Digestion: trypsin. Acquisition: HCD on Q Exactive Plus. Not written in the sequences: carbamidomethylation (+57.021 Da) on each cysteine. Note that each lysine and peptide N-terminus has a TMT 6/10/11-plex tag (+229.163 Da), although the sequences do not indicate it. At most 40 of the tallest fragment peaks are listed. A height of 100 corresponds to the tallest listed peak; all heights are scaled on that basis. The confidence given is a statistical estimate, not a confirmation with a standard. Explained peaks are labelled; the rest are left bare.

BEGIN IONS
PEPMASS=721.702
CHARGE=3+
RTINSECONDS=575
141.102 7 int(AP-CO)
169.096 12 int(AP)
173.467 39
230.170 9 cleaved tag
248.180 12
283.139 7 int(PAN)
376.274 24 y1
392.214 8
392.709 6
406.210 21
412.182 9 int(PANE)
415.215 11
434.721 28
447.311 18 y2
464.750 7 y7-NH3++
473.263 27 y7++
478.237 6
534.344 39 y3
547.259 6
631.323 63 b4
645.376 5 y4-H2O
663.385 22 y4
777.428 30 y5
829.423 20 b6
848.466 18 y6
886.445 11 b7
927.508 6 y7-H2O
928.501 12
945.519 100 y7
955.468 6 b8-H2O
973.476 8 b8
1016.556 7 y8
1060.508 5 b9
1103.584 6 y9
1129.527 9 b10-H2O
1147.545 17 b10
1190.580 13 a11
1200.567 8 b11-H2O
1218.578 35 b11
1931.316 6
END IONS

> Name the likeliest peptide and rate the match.
EGTNPTGSSSAPANESAK
Conf.: 0.99

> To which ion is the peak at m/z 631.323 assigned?
The annotation at m/z 631.323 is b4, which stands for the first 4 residues (EGTN), charge 1+.